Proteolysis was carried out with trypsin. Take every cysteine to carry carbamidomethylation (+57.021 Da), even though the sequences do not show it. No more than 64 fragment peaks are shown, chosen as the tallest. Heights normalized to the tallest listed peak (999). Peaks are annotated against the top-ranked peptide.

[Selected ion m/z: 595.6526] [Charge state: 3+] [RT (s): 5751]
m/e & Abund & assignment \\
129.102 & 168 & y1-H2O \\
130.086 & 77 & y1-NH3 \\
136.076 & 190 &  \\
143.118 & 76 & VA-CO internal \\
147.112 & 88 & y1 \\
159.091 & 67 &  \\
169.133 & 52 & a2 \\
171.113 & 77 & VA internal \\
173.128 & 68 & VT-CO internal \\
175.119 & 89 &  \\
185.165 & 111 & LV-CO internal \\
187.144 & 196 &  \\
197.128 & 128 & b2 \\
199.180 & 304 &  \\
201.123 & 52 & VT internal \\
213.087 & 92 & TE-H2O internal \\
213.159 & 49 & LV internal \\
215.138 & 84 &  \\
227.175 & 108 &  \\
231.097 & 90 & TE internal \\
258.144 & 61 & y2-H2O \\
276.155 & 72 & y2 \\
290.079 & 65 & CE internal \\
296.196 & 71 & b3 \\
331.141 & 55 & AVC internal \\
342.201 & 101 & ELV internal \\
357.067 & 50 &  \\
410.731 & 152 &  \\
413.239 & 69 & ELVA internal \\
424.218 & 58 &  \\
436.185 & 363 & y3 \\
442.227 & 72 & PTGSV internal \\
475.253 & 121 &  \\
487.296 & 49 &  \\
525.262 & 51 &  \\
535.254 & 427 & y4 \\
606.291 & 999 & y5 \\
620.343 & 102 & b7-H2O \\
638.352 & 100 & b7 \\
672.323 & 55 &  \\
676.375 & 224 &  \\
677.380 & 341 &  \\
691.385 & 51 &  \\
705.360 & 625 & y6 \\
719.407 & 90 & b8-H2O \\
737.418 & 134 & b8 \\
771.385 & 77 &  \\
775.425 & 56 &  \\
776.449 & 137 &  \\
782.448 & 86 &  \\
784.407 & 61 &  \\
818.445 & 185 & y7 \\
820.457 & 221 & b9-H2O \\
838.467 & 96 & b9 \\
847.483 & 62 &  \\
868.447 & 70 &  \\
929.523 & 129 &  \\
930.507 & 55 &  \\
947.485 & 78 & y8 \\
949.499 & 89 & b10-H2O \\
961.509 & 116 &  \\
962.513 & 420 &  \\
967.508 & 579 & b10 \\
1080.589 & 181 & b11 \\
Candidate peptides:
#1 VPVPTGSVTELVAVCEK (prob. 0.98)
Chemical formula: C78H133N19O26S
Share of listed intensity explained: 63%
Cleavages seen: 12 of 16
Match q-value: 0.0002